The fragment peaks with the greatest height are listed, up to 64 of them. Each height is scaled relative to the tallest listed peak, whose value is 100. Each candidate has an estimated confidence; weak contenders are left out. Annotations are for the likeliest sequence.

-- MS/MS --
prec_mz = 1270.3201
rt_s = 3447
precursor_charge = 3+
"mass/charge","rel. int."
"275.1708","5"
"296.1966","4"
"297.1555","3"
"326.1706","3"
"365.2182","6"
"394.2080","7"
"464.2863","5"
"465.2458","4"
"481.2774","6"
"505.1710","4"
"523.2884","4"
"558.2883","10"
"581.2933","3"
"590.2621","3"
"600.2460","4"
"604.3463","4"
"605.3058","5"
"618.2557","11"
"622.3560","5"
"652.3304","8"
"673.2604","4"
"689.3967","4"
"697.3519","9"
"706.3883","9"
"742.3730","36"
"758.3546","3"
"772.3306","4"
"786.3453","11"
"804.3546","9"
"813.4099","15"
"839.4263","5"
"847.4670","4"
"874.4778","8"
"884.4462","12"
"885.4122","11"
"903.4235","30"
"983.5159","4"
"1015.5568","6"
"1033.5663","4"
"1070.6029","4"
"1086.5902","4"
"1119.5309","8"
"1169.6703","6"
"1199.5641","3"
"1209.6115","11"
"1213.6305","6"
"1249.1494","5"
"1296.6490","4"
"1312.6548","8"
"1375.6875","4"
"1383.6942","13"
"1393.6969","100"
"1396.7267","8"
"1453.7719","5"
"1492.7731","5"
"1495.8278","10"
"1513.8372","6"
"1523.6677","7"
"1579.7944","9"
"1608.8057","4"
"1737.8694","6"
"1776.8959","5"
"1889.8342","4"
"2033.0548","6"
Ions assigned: {"y2": 275.1708, "VVP internal": 296.1966, "PQA internal": 297.1555, "PEV internal": 326.1706, "PAPV internal": 365.2182, "APQP internal": 394.2080, "PAPVV internal": 464.2863, "PQAIA internal": 481.2774, "b6": 505.1710, "y5": 558.2883, "PSPEVA internal": 581.2933, "a7": 590.2621, "b7-H2O": 600.2460, "y12++": 605.3058, "b7": 618.2557, "y14++": 697.3519, "y7": 742.3730, "b9-H2O": 786.3453, "b9": 804.3546, "y8": 813.4099, "b10-CH4SO": 839.4263, "y9": 884.4462, "b10-H2O": 885.4122, "b10": 903.4235, "y10": 983.5159, "b13": 1199.5641, "y12": 1209.6115, "y25++": 1213.6305, "y26++": 1249.1494, "y13": 1296.6490, "b14": 1312.6548, "y14-H2O": 1375.6875, "b15": 1383.6942, "y14": 1393.6969, "y29-NH3++": 1396.7267, "y30++": 1453.7719, "y15": 1492.7731, "y16": 1579.7944, "b17": 1608.8057, "y18": 1737.8694, "b19": 1776.8959, "y21": 2033.0548}
Best hit: DGM[Oxidation]AGGISVVPQAIAPQPAPVVSASVPSPEVAAPSPADQK, probability 0.99
PTMs: oxidation on M3
Calculated monoisotopic mass: 3807.9353 Da
Matched intensity: 78%
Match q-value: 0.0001
Protein match: Biotin carboxyl carrier protein of acetyl-CoA carboxylase (accB, Q55120)
Protein's organism: Synechocystis sp.
Observed mass: 3807.938 Da
Stretches of unproven order: D1-G6, S8-V9, P11-A13, P16-Q17, P18-A19, P20-V22, S23-A24, P29-E30, P34-S35, P36-D38, Q39-K40

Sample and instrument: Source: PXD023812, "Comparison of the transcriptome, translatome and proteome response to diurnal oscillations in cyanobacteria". Sample species: Synechocystis sp. PCC 6803 substr. GT-I. Experimental condition: strain: PCC 6803 substrain GT-I; material: cells; medium: BG-11; setting: turbidostat photobioreactor, artificial day-night light regime, 7% CO2. The proteins had been digested by trypsin. Instrument: Q Exactive HF, HCD.